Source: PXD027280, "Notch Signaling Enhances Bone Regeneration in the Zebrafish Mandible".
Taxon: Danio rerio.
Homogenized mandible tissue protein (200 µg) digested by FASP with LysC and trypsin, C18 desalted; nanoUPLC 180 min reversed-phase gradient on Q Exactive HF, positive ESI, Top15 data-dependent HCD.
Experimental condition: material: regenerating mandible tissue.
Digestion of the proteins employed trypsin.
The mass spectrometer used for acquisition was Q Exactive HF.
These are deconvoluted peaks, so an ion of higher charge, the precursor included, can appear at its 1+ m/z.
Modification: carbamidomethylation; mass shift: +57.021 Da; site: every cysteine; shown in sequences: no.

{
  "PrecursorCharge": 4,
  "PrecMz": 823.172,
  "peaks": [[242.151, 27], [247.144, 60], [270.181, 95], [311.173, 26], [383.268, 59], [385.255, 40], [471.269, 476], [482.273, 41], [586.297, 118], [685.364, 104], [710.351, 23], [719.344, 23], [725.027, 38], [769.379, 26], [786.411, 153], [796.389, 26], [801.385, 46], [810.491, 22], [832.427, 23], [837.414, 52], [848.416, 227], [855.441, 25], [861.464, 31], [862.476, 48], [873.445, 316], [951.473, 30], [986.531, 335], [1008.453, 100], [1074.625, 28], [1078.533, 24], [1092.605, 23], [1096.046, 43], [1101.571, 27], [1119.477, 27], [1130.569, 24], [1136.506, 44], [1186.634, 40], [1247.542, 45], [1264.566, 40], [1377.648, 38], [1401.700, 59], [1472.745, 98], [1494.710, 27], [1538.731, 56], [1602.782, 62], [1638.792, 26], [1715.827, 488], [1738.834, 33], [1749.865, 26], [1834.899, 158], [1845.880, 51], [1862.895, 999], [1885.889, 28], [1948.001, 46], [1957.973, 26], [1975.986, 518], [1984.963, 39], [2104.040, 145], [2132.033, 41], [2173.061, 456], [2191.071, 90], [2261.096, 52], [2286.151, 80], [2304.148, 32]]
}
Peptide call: RVTVFQQNQHYAENFIQSIISTVDPAQR
Conf.: 0.99
Molecular formula: C145H225N43O45
Theoretical neutral mass: 3288.6640 Da
Matched intensity: 75%
Backbone bonds with an ion: 14 of 27
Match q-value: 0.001
Organism: Danio rerio
Order taken from the database: R1-Q9, H10-Y11, E13-N14, P25-R28
Peaks accounted for:
| m/z | ion |
|---|---|
| 242.15 | internal IQ |
| 247.14 | internal VF |
| 471.27 | y4 |
| 586.30 | y5 |
| 685.36 | y6 |
| 769.38 | y7-NH3 |
| 786.41 | y7 |
| 855.44 | y8-H2O |
| 873.45 | y8 |
| 986.53 | y9 |
| 1096.05 | b18++ |
| 1101.57 | b9 |
| 1186.63 | y11 |
| 1401.70 | b11 |
| 1472.75 | b12 |
| 1715.83 | b14 |
| 1834.90 | a15 |
| 1845.88 | b15-NH3 |
| 1862.90 | b15 |
| 1957.97 | b16-H2O |
| 1975.99 | b16 |
| 2104.04 | b17 |
| 2173.06 | b18-H2O |
| 2191.07 | b18 |
| 2286.15 | b19-H2O |
| 2304.15 | b19 |